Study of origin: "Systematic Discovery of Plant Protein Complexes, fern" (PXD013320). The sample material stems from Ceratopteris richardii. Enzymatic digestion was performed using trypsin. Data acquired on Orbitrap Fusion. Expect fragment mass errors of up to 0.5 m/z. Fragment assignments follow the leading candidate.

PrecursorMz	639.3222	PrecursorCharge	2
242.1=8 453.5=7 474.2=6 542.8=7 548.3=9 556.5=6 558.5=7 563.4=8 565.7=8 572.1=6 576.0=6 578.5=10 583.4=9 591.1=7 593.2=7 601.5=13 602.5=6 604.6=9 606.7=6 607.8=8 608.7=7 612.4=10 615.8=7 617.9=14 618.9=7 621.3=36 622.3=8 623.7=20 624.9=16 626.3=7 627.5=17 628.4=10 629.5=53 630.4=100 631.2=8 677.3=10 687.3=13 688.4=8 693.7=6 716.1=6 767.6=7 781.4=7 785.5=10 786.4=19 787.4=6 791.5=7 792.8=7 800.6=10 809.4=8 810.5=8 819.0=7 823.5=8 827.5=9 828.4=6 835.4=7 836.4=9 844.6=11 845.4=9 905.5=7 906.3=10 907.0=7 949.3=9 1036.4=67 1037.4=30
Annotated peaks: 630.4 [p-H2O(2+)], 1036.4 [y8], 1037.4 [y8 isotope], 786.4 [y6], 687.3 [y5], 949.3 [y7], 242.1 [b2], 809.4 [b7], 591.1 [b5], 791.5 [b7-H2O], 781.4 [a7], 787.4 [y6 isotope], 474.2 [b4-H2O]
Possible sequences: {"IQSYVSMFFR": "99%"}
Share of listed intensity explained: 36%
Backbone bonds with an ion: 5 of 9
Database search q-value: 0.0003
Source protein: aspartate--tRNA ligase (KP509_13G011400, A0A8T2TGJ6)
Protein positions: 225-234
Protein's organism: Ceratopteris richardii